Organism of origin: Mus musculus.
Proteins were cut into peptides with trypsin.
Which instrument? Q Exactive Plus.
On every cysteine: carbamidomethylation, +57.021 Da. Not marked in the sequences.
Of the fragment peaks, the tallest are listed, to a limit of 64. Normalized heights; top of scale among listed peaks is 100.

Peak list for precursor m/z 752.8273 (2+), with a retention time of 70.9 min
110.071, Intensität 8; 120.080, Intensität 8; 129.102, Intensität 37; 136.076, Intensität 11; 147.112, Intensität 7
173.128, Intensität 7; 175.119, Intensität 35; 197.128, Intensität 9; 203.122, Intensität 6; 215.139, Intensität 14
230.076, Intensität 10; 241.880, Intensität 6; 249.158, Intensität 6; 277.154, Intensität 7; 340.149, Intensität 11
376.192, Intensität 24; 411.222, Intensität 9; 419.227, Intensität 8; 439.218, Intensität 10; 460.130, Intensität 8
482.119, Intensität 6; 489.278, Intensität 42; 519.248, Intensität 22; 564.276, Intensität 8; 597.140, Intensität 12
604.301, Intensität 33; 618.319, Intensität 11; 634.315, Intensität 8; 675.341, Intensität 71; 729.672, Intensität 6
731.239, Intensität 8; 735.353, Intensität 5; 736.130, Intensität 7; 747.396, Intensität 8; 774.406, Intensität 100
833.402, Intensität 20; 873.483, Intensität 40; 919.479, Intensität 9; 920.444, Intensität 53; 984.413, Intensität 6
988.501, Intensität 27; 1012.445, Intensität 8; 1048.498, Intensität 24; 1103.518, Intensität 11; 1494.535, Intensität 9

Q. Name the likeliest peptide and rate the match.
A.
* GDNDDDVVADISNR | very strong, 99%

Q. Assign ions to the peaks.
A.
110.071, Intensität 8 unknown; 120.080, Intensität 8 unknown; 129.102, Intensität 37 unknown; 136.076, Intensität 11 unknown; 147.112, Intensität 7 unknown
173.128, Intensität 7 unknown; 175.119, Intensität 35 y1; 197.128, Intensität 9 unknown; 203.122, Intensität 6 unknown; 215.139, Intensität 14 unknown
230.076, Intensität 10 internal DN; 241.880, Intensität 6 unknown; 249.158, Intensität 6 unknown; 277.154, Intensität 7 unknown; 340.149, Intensität 11 unknown
376.192, Intensität 24 y3; 411.222, Intensität 9 unknown; 419.227, Intensität 8 unknown; 439.218, Intensität 10 unknown; 460.130, Intensität 8 internal DNDD
482.119, Intensität 6 unknown; 489.278, Intensität 42 y4; 519.248, Intensität 22 unknown; 564.276, Intensität 8 unknown; 597.140, Intensität 12 unknown
604.301, Intensität 33 y5; 618.319, Intensität 11 unknown; 634.315, Intensität 8 unknown; 675.341, Intensität 71 y6; 729.672, Intensität 6 unknown
731.239, Intensität 8 b7; 735.353, Intensität 5 unknown; 736.130, Intensität 7 unknown; 747.396, Intensität 8 unknown; 774.406, Intensität 100 y7
833.402, Intensität 20 unknown; 873.483, Intensität 40 y8; 919.479, Intensität 9 unknown; 920.444, Intensität 53 unknown; 984.413, Intensität 6 unknown
988.501, Intensität 27 y9; 1012.445, Intensität 8 unknown; 1048.498, Intensität 24 unknown; 1103.518, Intensität 11 y10; 1494.535, Intensität 9 unknown

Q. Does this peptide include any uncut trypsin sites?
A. Count: 0.